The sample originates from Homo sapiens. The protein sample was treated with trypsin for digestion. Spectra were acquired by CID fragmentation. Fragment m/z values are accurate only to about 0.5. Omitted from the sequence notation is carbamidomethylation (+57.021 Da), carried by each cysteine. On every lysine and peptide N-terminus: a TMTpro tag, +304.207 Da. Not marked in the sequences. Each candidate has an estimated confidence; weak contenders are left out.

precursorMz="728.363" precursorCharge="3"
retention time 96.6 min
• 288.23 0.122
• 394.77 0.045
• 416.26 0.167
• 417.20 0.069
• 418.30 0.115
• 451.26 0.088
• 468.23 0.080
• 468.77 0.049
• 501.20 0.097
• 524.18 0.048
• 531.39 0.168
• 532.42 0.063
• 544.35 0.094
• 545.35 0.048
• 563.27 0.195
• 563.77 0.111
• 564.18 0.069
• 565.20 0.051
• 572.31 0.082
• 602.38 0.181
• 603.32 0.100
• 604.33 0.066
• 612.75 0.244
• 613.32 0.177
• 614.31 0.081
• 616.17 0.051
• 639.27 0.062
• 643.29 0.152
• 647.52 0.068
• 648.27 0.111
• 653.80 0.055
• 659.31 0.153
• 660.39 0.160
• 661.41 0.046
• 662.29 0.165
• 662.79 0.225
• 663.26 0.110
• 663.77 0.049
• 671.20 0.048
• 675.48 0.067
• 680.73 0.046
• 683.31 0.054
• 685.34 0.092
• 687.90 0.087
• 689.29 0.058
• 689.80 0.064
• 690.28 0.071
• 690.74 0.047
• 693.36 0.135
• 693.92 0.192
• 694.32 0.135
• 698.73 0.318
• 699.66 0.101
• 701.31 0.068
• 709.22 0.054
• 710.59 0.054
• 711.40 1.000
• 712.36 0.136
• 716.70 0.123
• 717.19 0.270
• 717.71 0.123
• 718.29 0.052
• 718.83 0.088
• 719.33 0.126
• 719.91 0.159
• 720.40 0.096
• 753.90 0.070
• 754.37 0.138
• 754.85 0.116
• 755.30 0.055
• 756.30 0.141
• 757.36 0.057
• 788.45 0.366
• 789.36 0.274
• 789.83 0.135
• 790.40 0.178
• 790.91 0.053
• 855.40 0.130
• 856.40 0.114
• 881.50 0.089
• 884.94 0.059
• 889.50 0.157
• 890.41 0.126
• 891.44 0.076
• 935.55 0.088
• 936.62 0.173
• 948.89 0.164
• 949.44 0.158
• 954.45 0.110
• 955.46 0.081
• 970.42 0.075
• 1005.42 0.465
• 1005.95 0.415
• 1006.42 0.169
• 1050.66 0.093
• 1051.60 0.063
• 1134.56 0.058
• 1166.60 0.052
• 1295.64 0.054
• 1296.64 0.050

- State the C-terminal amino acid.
  That is arginine (R).

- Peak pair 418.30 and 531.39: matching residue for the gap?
  The interval measures 113.09 and matches leucine or isoleucine (L/I), residue mass 113.08.

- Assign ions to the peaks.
  288.23 y2
416.26 y3
544.35 y4
659.31 y5
889.50 y7
418.30 b1
531.39 b2
602.38 b3
935.55 b6
1050.66 b7
1005.42 b15(2+)
753.90 b11-18(2+)
698.73 y11(2+) or b10(2+)
788.45 b5 or y6
532.42 b2 M+1
1051.60 b7 M+1

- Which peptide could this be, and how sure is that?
  LLAEGFDDETEDQQLR
Reliability: 99%
Also possible: none

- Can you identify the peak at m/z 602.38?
  The ion observed at m/z 602.38 is b3. It represents the first 3 residues (LLA), charge 1+.